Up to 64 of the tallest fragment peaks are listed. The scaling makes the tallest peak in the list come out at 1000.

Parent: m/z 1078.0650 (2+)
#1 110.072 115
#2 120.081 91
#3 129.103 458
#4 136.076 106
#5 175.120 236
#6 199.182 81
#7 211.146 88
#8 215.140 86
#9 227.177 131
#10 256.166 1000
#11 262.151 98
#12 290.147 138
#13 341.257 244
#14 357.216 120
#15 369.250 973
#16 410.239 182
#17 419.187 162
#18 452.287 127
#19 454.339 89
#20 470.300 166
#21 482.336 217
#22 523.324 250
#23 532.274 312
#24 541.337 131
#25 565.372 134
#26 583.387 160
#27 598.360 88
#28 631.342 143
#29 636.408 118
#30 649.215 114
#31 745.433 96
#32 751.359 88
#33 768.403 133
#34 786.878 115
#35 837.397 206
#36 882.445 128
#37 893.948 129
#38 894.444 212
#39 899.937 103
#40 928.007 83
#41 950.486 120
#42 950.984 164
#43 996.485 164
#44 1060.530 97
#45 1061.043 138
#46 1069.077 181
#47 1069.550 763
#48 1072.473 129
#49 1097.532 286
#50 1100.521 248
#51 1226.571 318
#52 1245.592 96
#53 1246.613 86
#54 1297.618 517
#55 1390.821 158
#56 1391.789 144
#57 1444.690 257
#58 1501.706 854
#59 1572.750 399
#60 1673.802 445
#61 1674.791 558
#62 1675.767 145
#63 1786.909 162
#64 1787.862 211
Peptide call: AAIIITAGFAETNNHVLEDR
ID confidence: 99%
PTMs: none; Elemental formula: C94H151N27O31; Monoisotopic mass: 2154.1069 Da; Error: +3.9 ppm; Bond coverage: 17 of 19; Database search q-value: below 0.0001; Neutral mass: 2154.115 Da; Order not fixed by the main ion series: A1-I3
Peak assignments: 110.072 [imm H], 120.081 [imm F], 175.120 [y1], 199.182 [internal II-CO], 215.140 [internal IT], 227.177 [internal II], 256.166 [b3], 290.147 [y2], 341.257 [a4], 369.250 [b4], 419.187 [y3], 454.339 [a5], 482.336 [b5], 532.274 [y4], 565.372 [b6-H2O], 583.387 [b6], 631.342 [y5], 636.408 [b7-H2O], 751.359 [y13++], 768.403 [y6], 786.878 [y14++], 837.397 [y15++], 882.445 [y7], 893.948 [y16++], 894.444 [y16++ isotope], 950.486 [y17++], 950.984 [y17++ isotope], 996.485 [y8], 1069.550 [precursor-NH3++], 1097.532 [y9], 1226.571 [y10], 1297.618 [y11], 1444.690 [y12], 1501.706 [y13], 1572.750 [y14], 1673.802 [y15]

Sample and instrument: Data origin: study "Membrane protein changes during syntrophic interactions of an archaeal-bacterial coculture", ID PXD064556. The study covers Nitratidesulfovibrio vulgaris str. Hildenborough and Methanococcus maripaludis S2. The sample: treatment: monoculture; material: whole cells; medium: CCMA medium, anaerobic, 37 °C; time: stationary phase. Protein cleavage by trypsin. Spectra from Orbitrap Exploris 480, fragmentation method HCD.